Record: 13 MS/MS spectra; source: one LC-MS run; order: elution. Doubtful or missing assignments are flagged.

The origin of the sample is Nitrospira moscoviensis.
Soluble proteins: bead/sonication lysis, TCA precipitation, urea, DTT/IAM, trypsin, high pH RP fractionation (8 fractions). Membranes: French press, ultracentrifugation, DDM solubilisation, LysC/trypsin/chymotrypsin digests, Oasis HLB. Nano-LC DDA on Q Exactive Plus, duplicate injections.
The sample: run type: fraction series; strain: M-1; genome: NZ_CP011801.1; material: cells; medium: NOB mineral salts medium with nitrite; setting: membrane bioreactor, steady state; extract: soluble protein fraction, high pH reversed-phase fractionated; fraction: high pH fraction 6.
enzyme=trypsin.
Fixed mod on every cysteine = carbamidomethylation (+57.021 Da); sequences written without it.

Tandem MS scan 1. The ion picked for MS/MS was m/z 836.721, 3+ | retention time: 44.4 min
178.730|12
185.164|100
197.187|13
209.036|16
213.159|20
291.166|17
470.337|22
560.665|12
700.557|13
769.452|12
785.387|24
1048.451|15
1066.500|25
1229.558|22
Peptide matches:
- LVDSNTQIFEMYGSHGHGKDSGK selected as M+1 [low]
Precursor neutral mass: 2507.141 Da (M+1 peak)
What each peak is:
a2	185.164
b2	213.159
y3	291.166
y8	785.387
y11	1066.500
y12	1229.558

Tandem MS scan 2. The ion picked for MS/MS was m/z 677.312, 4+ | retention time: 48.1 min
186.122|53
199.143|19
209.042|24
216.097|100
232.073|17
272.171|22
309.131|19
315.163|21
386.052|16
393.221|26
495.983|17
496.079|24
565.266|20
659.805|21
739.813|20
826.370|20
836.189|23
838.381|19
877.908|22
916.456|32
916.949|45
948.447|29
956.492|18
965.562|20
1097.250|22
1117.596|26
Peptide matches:
- IGAKGPNSCAVTACATGNHCIGDAFR selected as M+1 [low]
Precursor neutral mass: 2705.219 Da (M+1 peak)
What each peak is:
y3	393.221
y5	565.266
y12(2+)	659.805
y13(2+)	739.813
y7	838.381

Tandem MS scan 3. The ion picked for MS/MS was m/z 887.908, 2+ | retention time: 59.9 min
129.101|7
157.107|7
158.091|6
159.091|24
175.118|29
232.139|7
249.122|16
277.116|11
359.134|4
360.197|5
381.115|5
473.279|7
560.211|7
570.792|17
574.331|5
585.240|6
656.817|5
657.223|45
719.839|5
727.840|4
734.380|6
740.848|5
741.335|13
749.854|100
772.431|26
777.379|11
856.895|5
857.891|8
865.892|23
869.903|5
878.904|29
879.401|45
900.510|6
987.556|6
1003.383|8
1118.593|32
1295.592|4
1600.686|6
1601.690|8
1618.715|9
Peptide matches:
- FEWGDMSKPTTLQGR with a sodium ion in place of a proton (+21.982 Da); the site is not settled [fairly high]
From protein: Uncharacterized protein (NITMOv2_4475, A0A0K2GIZ3)
Precursor neutral mass: 1773.801 Da
What each peak is:
y1-18	157.107
y1-17	158.091
W immonium	159.091
y1	175.118
y2	232.139
a2	249.122
b2	277.116
y3	360.197
int WGD[Cation:Na]	381.115
y4	473.279
y5	574.331
y12(2+)	656.817
b5	657.223
y13-18(2+)	740.848
y13-17(2+)	741.335
y13(2+)	749.854
y7	772.431
p-18(2+)	878.904
p-17(2+)	879.401
y8	900.510
y9	987.556
b8	1003.383
y10	1118.593
y12-17	1295.592
b14	1600.686
b14+i	1601.690

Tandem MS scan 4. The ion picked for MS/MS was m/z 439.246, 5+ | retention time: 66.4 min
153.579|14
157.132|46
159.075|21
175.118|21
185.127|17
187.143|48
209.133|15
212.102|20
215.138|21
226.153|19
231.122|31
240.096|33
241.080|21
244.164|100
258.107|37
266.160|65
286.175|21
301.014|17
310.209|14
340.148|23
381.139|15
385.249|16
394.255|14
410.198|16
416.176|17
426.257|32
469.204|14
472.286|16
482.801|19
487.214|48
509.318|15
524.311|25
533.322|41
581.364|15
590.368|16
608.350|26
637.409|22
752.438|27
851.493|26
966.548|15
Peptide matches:
- SAEQAVQEVALTLVDKHKPK selected as M+1 [high]
Cleavages seen: 10 of 19
From protein: TniQ domain-containing protein (NITMOv2_0117, A0A0K2G7H6)
Precursor neutral mass: 2191.194 Da (M+1 peak)
What each peak is:
int AL-28	157.132
b2	159.075
int AL	185.127
int LT-28	187.143
int LT	215.138
y2-18	226.153
int EQ-18	240.096
y2	244.164
int EQ	258.107
int KH	266.160
int ALT	286.175
int KHK	394.255
b4	416.176
y7(2+)	426.257
b5-18	469.204
y8(2+)	482.801
b5	487.214
y4	509.318
y9-18(2+)	524.311
y9(2+)	533.322
y5	637.409
y6	752.438
y7	851.493

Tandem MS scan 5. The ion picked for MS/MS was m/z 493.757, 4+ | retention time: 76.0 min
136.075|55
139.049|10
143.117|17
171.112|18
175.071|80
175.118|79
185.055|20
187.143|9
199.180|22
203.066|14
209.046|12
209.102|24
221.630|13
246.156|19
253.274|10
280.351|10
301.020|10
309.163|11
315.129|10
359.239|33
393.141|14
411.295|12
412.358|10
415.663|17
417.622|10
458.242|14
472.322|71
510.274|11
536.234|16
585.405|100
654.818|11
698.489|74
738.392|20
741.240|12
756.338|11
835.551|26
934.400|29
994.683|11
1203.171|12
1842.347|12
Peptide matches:
- DSGLAHNDYYHLILLAR selected as M+1 [high]
Cleavages seen: 8 of 16
From protein: DNA polymerase III subunit alpha (dnaE, A0A0K2GC83)
Precursor neutral mass: 1970.999 Da (M+1 peak)
What each peak is:
Y immonium	136.075
int GL-28	143.117
int GL	171.112
a2	175.071
y1	175.118
b2-18	185.055
b2	203.066
int AH	209.102
y2	246.156
y3	359.239
int NDY	393.141
int ILLA	411.295
y4	472.322
y5	585.405
y6	698.489
y7	835.551

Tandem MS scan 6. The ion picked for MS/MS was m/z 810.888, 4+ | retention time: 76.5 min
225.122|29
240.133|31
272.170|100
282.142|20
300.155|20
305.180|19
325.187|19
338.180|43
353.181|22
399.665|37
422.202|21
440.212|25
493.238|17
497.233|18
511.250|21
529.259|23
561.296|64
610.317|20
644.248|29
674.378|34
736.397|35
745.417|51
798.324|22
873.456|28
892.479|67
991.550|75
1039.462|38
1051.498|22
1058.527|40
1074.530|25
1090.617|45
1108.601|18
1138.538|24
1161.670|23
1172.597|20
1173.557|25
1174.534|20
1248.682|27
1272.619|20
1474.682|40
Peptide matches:
- PHDFM[Oxidation]PGLAGVPAATSSISDVDGQHGVLEYR selected as M+1 [fairly high]
Cleavages seen: 11 of 30
From protein: Citrate synthase (gltA, A0A0K2GD35)
Precursor neutral mass: 3239.523 Da (M+1 peak)
What each peak is:
int PAA	240.133
y4-17(2+)	282.142
int AGVP	325.187
y2	338.180
b7(2+)	399.665
b5	644.248
y6	736.397
b7	798.324
y7	873.456
b10	1039.462
y20(2+)	1051.498
y9	1058.527
b11-64	1074.530
b11	1138.538
y10	1173.557
y11	1272.619
y13	1474.682

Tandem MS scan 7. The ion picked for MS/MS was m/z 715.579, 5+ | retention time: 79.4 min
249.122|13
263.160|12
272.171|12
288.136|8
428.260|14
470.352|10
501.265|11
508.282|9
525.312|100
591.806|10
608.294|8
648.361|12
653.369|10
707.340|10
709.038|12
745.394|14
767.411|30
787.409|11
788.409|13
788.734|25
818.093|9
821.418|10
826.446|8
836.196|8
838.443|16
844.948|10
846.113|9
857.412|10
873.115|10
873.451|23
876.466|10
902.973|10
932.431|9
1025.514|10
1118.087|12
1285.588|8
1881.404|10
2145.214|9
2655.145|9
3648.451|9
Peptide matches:
- LGLM[Oxidation]EVLGVKNEAERQHELAELGTVANQPGPVR selected as M+3 [fairly high]
Cleavages seen: 8 of 32
From protein: DUF3209 domain-containing protein (NITMOv2_1591, A0A0K2GAP3)
Precursor neutral mass: 3572.859 Da (M+3 peak)
What each peak is:
y5(2+)	263.160
y4	428.260
y5-17	508.282
y5	525.312
y6	653.369
b20(3+)	745.394
y7	767.411
b21(3+)	788.409
y8-17	821.418
y8	838.443
b18(2+)	1025.514

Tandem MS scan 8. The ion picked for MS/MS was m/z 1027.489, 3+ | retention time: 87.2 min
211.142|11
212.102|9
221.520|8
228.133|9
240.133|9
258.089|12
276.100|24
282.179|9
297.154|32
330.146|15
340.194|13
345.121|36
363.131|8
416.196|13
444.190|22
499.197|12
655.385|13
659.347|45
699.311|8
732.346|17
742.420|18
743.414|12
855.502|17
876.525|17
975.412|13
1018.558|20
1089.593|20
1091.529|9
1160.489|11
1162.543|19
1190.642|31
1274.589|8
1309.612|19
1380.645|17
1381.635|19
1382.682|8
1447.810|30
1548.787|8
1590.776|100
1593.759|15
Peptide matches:
- INAEDPKNNFMPCTGTVTAYLSPGGIGVR selected as M+1 [very low]
- INAEDPKNN[Deamidated]FMPCTGTVTAYLSPGGIGVR [very low]
- INAEDPKN[Deamidated]NFMPCTGTVTAYLSPGGIGVR [very low]
A deamidated peptide is hard to tell from a heavier isotope of the unmodified one.
From protein: Pyruvate carboxylase, subunit A (pycA, A0A0K2GAB2)
Precursor neutral mass: 3079.445 Da (M+1 peak)
What each peak is (best match):
int PGG	212.102
b2	228.133
int PKN	340.194
y7	655.385
int PKNNFM	732.346
y8	742.420
y9	855.502
y10	1018.558
y11	1089.593
y12	1190.642
b11	1274.589
b25-18(2+)	1309.612
y26-17(2+)	1382.682
y15	1447.810

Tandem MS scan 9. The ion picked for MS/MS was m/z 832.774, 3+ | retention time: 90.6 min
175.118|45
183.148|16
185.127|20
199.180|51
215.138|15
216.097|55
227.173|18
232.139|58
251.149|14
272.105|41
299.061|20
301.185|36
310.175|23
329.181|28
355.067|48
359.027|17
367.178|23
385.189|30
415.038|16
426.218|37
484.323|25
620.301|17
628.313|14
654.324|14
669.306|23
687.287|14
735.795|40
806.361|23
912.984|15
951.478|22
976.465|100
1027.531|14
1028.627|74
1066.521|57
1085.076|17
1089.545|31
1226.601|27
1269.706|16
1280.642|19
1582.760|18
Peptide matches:
- SAGLLTELKNELHIGLGETTADGR selected as M+1 [fairly high]
Cleavages seen: 11 of 23
From protein: Formate dehydrogenase, gamma subunit (fdsG, A0A0K2GH83)
Precursor neutral mass: 2495.300 Da (M+1 peak)
What each peak is:
y1	175.118
b3	216.097
y2	232.139
a4	301.185
b4	329.181
y6	620.301
y8	806.361
y10	976.465
y19(2+)	1027.531
y11	1089.545
y12	1226.601
b12	1269.706
y15	1582.760

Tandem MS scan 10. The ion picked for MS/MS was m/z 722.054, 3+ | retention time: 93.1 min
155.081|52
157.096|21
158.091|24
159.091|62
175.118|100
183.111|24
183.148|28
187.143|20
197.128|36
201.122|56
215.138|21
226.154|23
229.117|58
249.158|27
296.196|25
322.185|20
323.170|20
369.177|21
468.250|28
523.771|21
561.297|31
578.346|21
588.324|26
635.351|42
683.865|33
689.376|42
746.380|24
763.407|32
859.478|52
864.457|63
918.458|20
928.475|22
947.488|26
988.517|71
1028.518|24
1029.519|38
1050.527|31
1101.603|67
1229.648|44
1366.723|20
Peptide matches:
- [Carbamyl]-KVDLDLAHQIEGLTHLYR [fairly high]
Cleavages seen: 9 of 17
From protein: DUF3209 domain-containing protein (NITMOv2_1591, A0A0K2GAP3)
Precursor neutral mass: 2163.140 Da
What each peak is:
y1-17	158.091
y1	175.118
int LT-28	187.143
int LT-18	197.128
int DL-28	201.122
int LT	215.138
int DL	229.117
int LAH	322.185
b3-17	369.177
b8(2+)	468.250
b9-17(2+)	523.771
y4	588.324
y11(2+)	683.865
y5	689.376
y7	859.478
b8-17	918.458
y16(2+)	947.488
y8	988.517
y9	1101.603
y10	1229.648
y11	1366.723

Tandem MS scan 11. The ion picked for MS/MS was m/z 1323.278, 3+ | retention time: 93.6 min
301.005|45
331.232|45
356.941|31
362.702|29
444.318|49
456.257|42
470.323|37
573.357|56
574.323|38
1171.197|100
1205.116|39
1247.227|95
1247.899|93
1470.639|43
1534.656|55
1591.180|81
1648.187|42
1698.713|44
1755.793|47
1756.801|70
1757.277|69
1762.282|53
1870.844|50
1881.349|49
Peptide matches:
- KVPMPDCPSCHGVSTYEGFTLEAVRDWGTDELIAK selected as M+2 [low]
Precursor neutral mass: 3966.812 Da (M+2 peak)
What each peak is:
y3	331.232
y4	444.318
b4	456.257
y5	573.357
b14-18	1534.656
y31(2+)	1755.793

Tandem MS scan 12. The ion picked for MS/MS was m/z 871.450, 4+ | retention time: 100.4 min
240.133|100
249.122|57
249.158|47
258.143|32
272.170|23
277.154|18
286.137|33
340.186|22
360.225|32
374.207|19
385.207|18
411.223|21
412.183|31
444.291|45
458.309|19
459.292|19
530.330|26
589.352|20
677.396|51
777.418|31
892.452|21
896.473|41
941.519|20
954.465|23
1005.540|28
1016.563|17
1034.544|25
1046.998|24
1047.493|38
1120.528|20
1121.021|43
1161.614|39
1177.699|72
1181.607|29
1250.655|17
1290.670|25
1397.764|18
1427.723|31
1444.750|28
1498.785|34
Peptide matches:
- TFYITTPIYYVNDVPHIGHAYTTVAADVLAR selected as M+1 [low]
Precursor neutral mass: 3481.771 Da (M+1 peak)
What each peak is:
b2	249.122
int ADV	286.137
int PIY	374.207
b3	412.183
y4	458.309
y17(2+)	896.473
b16-17(2+)	954.465
y10	1016.563
y11-18	1161.614
y12	1250.655
y14-17	1427.723
y14	1444.750

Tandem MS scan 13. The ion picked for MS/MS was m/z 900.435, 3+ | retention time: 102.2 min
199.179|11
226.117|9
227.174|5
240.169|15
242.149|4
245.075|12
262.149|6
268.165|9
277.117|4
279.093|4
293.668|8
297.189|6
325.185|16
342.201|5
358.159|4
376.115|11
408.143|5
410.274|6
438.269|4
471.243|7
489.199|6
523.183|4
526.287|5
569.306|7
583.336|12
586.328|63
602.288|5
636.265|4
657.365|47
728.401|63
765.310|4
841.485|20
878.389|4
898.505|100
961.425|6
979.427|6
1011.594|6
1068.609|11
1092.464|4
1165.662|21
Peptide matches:
- LIDEMFETM[Oxidation]YDEPGIGLAAPQVSR selected as M+1 [fairly high]
Cleavages seen: 14 of 23
From protein: Peptide deformylase (def, A0A0K2GCZ5)
Precursor neutral mass: 2698.283 Da (M+1 peak)
What each peak is:
a2	199.179
int PQ	226.117
b2	227.174
int GLA	242.149
int DE	245.075
y2	262.149
int PGI	268.165
int FE	277.117
y5(2+)	293.668
int PQV	325.185
b3	342.201
int IDE	358.159
int DEM	376.115
int PGIGL	438.269
b4	471.243
int IDEM	489.199
int DEMF	523.183
y5-17	569.306
y12(2+)	583.336
y5	586.328
b5	602.288
y6	657.365
y7	728.401
y8	841.485
b7	878.389
y9	898.505
b8-18	961.425
y10	1011.594
y11	1068.609
y12	1165.662